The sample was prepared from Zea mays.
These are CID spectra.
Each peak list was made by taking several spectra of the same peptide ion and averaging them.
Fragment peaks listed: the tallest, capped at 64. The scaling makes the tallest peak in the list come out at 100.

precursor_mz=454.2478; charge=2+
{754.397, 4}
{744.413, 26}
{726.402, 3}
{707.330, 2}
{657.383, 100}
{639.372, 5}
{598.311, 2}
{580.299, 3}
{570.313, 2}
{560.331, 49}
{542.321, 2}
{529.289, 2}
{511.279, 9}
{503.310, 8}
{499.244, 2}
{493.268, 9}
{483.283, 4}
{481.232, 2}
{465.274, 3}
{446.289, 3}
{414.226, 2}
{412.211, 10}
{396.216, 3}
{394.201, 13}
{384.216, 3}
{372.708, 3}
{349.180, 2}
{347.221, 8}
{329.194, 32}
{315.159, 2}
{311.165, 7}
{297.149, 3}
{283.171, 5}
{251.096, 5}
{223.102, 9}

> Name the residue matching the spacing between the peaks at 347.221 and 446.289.
Taking the difference yields 99.068, in agreement with valine (V), residue mass 99.068.

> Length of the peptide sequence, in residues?
9 amino acid residues.

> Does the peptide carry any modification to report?
No modification to report.

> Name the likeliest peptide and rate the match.
YSPGGVTVK [firm]

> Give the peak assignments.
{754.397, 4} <?>
{744.413, 26} <y8>
{726.402, 3} <y8-H2O>
{707.330, 2} <?>
{657.383, 100} <y7>
{639.372, 5} <y7-H2O>
{598.311, 2} <?>
{580.299, 3} <?>
{570.313, 2} <?>
{560.331, 49} <y6>
{542.321, 2} <y6-H2O>
{529.289, 2} <?>
{511.279, 9} <internal-PGGVTV>
{503.310, 8} <y5>
{499.244, 2} <?>
{493.268, 9} <?>
{483.283, 4} <?>
{481.232, 2} <?>
{465.274, 3} <?>
{446.289, 3} <y4>
{414.226, 2} <?>
{412.211, 10} <internal-PGGVT>
{396.216, 3} <?>
{394.201, 13} <?>
{384.216, 3} <?>
{372.708, 3} <y8++>
{349.180, 2} <?>
{347.221, 8} <y3>
{329.194, 32} <y7++>
{315.159, 2} <internal-GGVT>
{311.165, 7} <internal-PGGV>
{297.149, 3} <?>
{283.171, 5} <?>
{251.096, 5} <b2>
{223.102, 9} <a2>

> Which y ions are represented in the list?
y3, y4, y5, y6, y7 and y8.

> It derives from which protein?
Polyamine oxidase 1 (MPAO1, O64411), residues 270 to 278.